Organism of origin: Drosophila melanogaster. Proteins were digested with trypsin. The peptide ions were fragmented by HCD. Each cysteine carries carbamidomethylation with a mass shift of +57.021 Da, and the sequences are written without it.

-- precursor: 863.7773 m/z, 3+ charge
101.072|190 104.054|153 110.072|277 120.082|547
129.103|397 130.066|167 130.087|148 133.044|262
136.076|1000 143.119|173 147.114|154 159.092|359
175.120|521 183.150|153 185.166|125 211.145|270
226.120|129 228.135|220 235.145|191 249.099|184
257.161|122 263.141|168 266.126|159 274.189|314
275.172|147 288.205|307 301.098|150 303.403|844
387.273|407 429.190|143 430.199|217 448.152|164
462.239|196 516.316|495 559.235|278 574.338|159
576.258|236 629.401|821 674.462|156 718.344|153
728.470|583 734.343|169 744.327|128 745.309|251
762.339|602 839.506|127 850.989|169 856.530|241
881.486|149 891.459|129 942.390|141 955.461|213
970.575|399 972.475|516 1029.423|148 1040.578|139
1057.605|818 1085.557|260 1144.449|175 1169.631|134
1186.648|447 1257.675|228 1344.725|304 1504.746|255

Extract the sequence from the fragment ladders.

At charge 3+, a precursor m/z of 863.7773 gives a neutral mass of 2588.310 Da.

y ions: C-terminus first, starting mass water plus a proton (19.018):
y1 175.120: +156.102 = R
y2 274.189: +99.069 = V
y3 387.273: +113.084 = L/I
y4 516.316: +129.043 = E
y5 629.401: +113.085 = L/I
y6 728.470: +99.069 = V
y7 856.530: +128.060 = Q
y8 970.575: +114.045 = N
y9 1057.605: +87.030 = S
y10 1186.648: +129.043 = E
y11 1257.675: +71.027 = A
y12 1344.725: +87.050 = S
y13 1504.746: +160.021 = C(+57.02)
What is left from the last y ion to MH+: 1084.57 = a gap (residues unknown)

In the b series, reading runs from the N-terminus and begins at a proton (1.007):
b2 266.126: +265.119 = a gap (could be H + Q, in either order)
b3 429.190: +163.064 = Y
b4 576.258: +147.068 = F
b5 762.339: +186.081 = W
b7 972.475: +210.136 = a gap (could be L/I + P, in either order)
b8 1085.557: +113.082 = L/I

What the steps support is [gap 265.119]YFW[gap 210.136]LCSAESNQVLELVR; they leave the rest open. Read L as L or I.

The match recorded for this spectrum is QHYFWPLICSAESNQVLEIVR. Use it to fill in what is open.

Gap 265.119 -> QH (265.117)
Gap 210.136 -> PL (210.137)
The peptide's calculated mass is 2588.285 Da.

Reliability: 0.99
Peak annotations: y(1) 175.120, y(2) 274.189, y(3) 387.273, y(4) 516.316, y(5) 629.401, y(6) 728.470, y(7) 856.530, y(8) 970.575, y(9) 1057.605, y(10) 1186.648, y(11) 1257.675, y(12) 1344.725, y(13) 1504.746, b(2) 266.126, b(3) 429.190, b(4) 576.258, b(5) 762.339, b(6)^2 430.199, b(7) 972.475, b(8) 1085.557, y(2)-17 257.161, y(7)-17 839.506, y(9)-17 1040.578, y(10)-17 1169.631, b(2)-17 249.099, b(4)-17 559.235, b(5)-18 744.327, b(5)-17 745.309, a(1) 101.072, a(5) 734.343, internal PL-28 183.150, internal PL 211.145, internal QV 228.135, internal CSAE 448.152, imm. H 110.072, imm. F 120.082, imm. C(cam) 133.044, imm. Y 136.076, imm. W 159.092